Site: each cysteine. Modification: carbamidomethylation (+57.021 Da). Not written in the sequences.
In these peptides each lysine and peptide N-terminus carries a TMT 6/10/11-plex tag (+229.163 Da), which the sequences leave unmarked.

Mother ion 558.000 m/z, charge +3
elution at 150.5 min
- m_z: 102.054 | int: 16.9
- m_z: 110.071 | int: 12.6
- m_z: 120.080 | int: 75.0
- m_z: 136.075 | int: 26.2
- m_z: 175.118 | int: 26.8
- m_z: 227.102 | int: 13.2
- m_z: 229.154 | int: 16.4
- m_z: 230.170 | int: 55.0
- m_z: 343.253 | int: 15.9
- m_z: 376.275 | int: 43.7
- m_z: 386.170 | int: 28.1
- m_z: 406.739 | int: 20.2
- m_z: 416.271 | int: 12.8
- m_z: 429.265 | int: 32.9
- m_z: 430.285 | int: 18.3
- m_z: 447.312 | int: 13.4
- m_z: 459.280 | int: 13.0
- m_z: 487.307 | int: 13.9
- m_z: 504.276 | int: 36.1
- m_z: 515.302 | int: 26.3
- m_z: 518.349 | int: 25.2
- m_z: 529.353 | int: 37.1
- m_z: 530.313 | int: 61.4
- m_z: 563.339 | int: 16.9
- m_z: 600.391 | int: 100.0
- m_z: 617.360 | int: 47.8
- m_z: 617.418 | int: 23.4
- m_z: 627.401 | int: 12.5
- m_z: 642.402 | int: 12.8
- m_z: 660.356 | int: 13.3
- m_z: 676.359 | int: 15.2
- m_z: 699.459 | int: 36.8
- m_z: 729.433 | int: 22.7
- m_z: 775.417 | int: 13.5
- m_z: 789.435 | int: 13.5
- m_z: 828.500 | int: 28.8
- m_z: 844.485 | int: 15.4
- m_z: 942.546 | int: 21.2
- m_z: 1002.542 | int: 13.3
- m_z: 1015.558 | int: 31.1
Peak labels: y(1) +R 175.118; y(4) +TLD 504.276; y(5) +L 617.360; y(7) +NL 844.485; b(2) +SV 416.271; b(3) +L 529.353; b(4) +A 600.391; b(5) +V 699.459; b(6) +E 828.500; b(7) +N 942.546; E immonium 102.054; intact tag 230.170
Interpretation: SVLAVENLLTLDR
Certainty: 99%
Molecular formula: C71[13C]4H131N18[15N]O23 | Monoisotopic mass: 1670.9770 Da | Bonds covered: 9 of 12 | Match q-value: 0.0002 | Protein match: Kinesin family member 13B (KIF13B, A0ABI7YWQ4) | Position in protein: 1401-1413 | Organism: Felis catus

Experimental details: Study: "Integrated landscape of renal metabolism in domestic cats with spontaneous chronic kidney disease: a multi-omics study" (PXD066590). Source organism: Felis catus. Protease used: trypsin. Recorded on Orbitrap Fusion Lumos.